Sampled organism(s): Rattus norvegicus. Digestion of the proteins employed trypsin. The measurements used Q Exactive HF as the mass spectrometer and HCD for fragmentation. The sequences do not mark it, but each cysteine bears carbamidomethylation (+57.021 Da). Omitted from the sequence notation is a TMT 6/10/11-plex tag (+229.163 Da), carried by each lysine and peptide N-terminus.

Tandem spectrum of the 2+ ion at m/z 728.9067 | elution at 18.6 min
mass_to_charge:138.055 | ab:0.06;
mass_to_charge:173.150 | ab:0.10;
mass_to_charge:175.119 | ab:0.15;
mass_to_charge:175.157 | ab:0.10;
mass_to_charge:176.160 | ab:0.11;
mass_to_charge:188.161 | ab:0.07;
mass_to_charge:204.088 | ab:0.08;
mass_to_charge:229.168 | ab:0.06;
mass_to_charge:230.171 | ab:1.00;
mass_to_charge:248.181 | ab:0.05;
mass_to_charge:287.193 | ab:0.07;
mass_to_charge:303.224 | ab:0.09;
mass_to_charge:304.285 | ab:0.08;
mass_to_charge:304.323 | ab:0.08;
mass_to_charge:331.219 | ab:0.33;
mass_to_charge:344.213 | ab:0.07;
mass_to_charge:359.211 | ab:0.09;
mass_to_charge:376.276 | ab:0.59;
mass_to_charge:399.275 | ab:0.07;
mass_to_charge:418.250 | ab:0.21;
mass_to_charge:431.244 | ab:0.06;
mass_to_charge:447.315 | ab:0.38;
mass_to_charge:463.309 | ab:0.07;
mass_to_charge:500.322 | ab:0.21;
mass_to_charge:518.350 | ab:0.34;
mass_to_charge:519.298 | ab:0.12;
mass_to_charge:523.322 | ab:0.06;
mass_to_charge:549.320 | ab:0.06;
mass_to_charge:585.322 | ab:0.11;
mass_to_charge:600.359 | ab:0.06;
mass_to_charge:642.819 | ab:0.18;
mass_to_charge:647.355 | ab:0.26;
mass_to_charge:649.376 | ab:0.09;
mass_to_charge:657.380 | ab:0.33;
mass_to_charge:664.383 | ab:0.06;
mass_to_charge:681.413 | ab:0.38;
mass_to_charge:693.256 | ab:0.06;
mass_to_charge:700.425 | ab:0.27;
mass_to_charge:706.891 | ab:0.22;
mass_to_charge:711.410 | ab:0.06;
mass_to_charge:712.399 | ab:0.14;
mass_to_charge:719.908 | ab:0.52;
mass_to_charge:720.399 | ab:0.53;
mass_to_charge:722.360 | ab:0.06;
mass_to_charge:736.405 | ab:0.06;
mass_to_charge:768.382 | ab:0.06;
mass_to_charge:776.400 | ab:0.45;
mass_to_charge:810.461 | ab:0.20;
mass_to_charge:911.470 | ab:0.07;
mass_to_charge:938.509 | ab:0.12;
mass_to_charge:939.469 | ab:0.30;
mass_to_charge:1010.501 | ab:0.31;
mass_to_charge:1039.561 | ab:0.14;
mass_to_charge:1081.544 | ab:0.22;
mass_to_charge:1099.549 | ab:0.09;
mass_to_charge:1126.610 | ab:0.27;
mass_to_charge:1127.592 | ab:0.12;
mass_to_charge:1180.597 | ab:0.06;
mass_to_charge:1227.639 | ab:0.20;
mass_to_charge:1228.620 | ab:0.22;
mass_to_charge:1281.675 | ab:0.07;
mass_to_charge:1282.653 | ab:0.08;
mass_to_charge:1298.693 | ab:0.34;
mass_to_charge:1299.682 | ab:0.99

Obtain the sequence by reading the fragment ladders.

Neutral precursor mass: 1455.799 Da, from m/z 728.9067 at charge 2+.

y-ion series, C-terminus onward, starting at 19.018 (water plus a proton):
y1 376.276: +357.258 = K(+229.16)
y2 447.315: +71.039 = A
y3 518.350: +71.035 = A
y4 681.413: +163.063 = Y
y5 810.461: +129.048 = E
y6 938.509: +128.048 = Q
y7 1039.561: +101.052 = T
y8 1126.610: +87.049 = S
Step from the final y ion to the whole peptide (MH+): 330.20 = T with the terminal +229.16

From a start of one proton (1.007), the b ions read from the N-terminal end:
b1 331.219: +330.212 = T with the terminal +229.16
b2 418.250: +87.031 = S
b3 519.298: +101.048 = T
b4 647.355: +128.057 = Q
b5 776.400: +129.045 = E
b6 939.469: +163.069 = Y
b7 1010.501: +71.032 = A
b8 1081.544: +71.043 = A
Remaining mass between the last b ion and MH+ - H2O: 357.25 = K(+229.16)

Calculated mass 1455.798 Da; matched peptide TSTQEYAAK.

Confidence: 0.99
What each peak is:
ion	m/z
y1	376.28
y2	447.32
y3	518.35
y4	681.41
y5	810.46
y6	938.51
y7	1039.56
y8	1126.61
b1	331.22
b2	418.25
b3	519.30
b4	647.36
b5	776.40
b6	939.47
b7	1010.50
b8	1081.54
y4-NH3	664.38
a1	303.22
a6	911.47
precursor-H2O++	719.91
precursor-NH3++	720.40
tag ion	230.17